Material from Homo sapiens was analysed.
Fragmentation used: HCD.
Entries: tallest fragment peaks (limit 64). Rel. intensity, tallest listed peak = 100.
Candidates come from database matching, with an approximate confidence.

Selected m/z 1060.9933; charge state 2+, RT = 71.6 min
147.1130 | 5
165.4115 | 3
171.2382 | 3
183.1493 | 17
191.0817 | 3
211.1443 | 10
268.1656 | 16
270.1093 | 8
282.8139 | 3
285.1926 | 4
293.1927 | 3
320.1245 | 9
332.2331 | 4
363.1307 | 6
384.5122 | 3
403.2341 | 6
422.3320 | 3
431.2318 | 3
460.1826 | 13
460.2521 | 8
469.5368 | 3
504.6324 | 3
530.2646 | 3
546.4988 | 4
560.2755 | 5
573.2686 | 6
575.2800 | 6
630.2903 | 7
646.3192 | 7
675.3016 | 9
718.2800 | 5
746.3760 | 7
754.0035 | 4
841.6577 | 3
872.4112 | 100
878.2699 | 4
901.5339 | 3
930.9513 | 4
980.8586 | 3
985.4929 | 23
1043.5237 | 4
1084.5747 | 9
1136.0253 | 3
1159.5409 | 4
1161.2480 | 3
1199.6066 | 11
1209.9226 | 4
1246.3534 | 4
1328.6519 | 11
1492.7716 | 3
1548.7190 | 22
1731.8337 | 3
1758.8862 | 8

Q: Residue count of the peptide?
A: The peptide is 19 residues long.

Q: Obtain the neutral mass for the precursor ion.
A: That works out to 2119.972 Da: (m/z − 1.00728) × 2.

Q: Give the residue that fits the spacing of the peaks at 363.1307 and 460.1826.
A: The residue mass of proline (P) is 97.0528, which matches the gap of 97.0519.

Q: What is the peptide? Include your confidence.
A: [Carbamyl]-FGDPLGYEDVIPEADREGV
How sure: 99%

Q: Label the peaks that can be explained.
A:
183.1493 int PL-CO
191.0817 b1
211.1443 int PL
268.1656 int PLG
270.1093 int GDP
363.1307 b3
431.2318 int PLGY
460.1826 b4
460.2521 y4
560.2755 int PLGYE
573.2686 b5
575.2800 y5
630.2903 b6
646.3192 y6
675.3016 int PLGYED
872.4112 y8
985.4929 y9
1084.5747 y10
1199.6066 y11
1328.6519 y12
1548.7190 y14
1758.8862 y16

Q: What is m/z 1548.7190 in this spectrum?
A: The peak at m/z 1548.7190 is the ion y14, which here means the last 14 residues (GYEDVIPEADREGV), charge 1+.

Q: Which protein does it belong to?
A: Integrin alpha-M (ITGAM, P11215), residues 262 to 280.

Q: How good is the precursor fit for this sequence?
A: Referenced to the computed m/z of 1060.9922, the error is +1.0 ppm.

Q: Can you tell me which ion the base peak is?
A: m/z 872.4112, ion y8, the last 8 residues (PEADREGV), charge 1+.